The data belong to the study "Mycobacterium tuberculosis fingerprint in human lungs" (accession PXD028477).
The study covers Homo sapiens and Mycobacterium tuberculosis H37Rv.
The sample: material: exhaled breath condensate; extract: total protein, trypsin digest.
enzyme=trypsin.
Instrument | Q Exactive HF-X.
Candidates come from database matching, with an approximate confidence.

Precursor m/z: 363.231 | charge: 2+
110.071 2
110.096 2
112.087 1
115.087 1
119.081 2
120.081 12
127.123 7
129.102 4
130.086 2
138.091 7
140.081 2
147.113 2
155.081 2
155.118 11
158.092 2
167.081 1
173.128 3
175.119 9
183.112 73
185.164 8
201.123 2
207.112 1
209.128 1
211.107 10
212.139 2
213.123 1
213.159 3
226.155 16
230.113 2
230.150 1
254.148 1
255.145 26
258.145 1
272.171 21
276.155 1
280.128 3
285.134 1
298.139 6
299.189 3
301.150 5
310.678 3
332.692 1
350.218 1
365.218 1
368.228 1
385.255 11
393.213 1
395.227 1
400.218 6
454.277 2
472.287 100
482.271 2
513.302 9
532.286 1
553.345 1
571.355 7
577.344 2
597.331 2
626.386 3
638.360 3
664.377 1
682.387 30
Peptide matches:
* VLLVD(-h2o)GK: 0.40
Peaks accounted for:
y1-H2O: 129.102
y1-NH3: 130.086
y1: 147.113
a2: 185.164
b2: 213.159
y3: 301.150
y4: 400.218
y5: 513.302
y6: 626.386